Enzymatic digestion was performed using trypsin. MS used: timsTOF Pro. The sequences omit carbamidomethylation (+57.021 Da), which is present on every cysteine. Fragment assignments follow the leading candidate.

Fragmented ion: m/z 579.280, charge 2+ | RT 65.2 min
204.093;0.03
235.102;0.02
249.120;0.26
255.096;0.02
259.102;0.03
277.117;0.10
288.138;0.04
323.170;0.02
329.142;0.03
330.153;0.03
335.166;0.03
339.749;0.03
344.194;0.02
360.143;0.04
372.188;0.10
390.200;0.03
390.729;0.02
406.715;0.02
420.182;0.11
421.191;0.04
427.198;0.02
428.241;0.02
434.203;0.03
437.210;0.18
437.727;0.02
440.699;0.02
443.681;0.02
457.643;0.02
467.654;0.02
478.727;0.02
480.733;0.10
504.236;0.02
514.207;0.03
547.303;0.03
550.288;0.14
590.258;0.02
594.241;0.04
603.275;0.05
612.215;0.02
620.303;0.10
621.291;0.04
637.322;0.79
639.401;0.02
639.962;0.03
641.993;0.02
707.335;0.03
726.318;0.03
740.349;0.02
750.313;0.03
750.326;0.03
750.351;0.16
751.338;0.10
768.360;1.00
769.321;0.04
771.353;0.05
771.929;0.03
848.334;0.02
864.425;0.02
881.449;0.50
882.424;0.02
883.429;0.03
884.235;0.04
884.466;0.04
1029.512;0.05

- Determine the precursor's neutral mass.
  1156.545 Da, from (m/z − 1.00728) × 2.

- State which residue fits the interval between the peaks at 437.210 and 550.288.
  The spacing comes out at 113.078. That corresponds to leucine or isoleucine (L/I), residue mass 113.084.

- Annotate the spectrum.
  y3: 437.210
y4: 550.288
y5: 637.322
y6: 768.360
y7: 881.449
b2: 277.117
b3: 390.200
y3-NH3: 420.182
y5-NH3: 620.303
y6-H2O: 750.351
y6-NH3: 751.338
y7-NH3: 864.425
b2-H2O: 259.102
b3-H2O: 372.188
b5-H2O: 590.258
a2: 249.120

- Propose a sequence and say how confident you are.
  - EFIMSLFDR, 99%

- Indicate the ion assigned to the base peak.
  The peak at m/z 768.360 belongs to y6, i.e. the last 6 residues (MSLFDR), charge 1+.